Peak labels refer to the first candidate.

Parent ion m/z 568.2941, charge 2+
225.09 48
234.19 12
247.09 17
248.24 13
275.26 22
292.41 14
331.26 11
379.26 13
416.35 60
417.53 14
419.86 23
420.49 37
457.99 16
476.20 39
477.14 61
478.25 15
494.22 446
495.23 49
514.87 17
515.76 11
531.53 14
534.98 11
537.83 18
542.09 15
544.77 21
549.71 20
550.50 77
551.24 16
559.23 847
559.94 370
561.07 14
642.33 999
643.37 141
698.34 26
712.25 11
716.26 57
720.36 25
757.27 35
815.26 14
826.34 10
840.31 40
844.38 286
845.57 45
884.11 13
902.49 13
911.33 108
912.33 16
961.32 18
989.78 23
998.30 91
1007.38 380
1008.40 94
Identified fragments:
416.35 y3
642.33 y5
757.27 y6
844.38 y7
1007.38 y8
494.22 b4
720.36 b6
275.26 b2-NH3
476.20 b4-H2O
477.14 b4-NH3
559.23 precursor-H2O++
417.53 y3 isotope
478.25 b4-NH3 isotope
495.23 b4 isotope
643.37 y5 isotope
845.57 y7 isotope
1008.40 y8 isotope
Peptide candidates:
1. KYSDPELQR, 99%
Molecular formula: C49H78N14O17 | Precursor error: +5.9 ppm | Explained intensity: 74% | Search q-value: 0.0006 | Source protein: Heat shock protein (Os01g0180800, A0A8J8XXV6) | Position in protein: 74-82 | Measured neutral mass: 1134.574 Da | Residues whose order the peaks leave open: P5-E6, L7-R9

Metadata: Species sampled: Oryza sativa. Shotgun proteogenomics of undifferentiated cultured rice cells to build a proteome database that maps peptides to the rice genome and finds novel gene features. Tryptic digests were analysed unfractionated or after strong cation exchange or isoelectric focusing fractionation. The proteins had been digested by trypsin. Mass spectrometer used: LTQ Orbitrap. Fragments were measured at unit resolution, so match them within 0.5 m/z.